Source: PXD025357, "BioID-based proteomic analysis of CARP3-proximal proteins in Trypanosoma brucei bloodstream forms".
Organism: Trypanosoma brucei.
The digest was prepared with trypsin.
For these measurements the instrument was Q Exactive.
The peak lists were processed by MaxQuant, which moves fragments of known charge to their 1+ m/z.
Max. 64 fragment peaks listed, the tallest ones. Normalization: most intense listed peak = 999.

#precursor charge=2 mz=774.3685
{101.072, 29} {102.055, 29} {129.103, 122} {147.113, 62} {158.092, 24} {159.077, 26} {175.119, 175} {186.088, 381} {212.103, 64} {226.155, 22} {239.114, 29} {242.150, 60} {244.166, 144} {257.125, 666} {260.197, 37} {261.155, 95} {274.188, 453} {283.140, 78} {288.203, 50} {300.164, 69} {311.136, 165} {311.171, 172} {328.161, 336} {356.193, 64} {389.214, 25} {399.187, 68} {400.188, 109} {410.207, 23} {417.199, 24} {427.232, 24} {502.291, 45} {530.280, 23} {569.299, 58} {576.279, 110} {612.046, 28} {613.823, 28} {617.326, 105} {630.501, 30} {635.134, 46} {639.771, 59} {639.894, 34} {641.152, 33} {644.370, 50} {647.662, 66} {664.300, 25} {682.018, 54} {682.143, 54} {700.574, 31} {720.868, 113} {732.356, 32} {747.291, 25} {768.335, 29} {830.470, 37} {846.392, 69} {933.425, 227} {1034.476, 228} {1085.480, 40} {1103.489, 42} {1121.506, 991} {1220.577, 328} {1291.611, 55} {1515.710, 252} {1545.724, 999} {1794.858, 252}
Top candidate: ANAAVSTSNDVEDVR [99%]
PTMs: none
Calculated monoisotopic mass: 1546.7223 Da
Error: +0.1 ppm
Intensity explained: 56%
Bonds covered: 12 of 14
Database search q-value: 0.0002
Measured neutral mass: 1546.722 Da
Annotation:
102.055 Imm-E
158.092 a2
175.119 y1
186.088 b2
239.114 b3-H2O
242.150 AAV internal
257.125 b3
274.188 y2
300.164 a4
311.136 b4-NH3
328.161 b4
356.193 NAAV internal
389.214 y3
410.207 b5-NH3
427.232 b5
617.326 y5
732.356 y6
846.392 y7
933.425 y8
1034.476 y9
1103.489 y10-H2O
1121.506 y10
1220.577 y11
1291.611 y12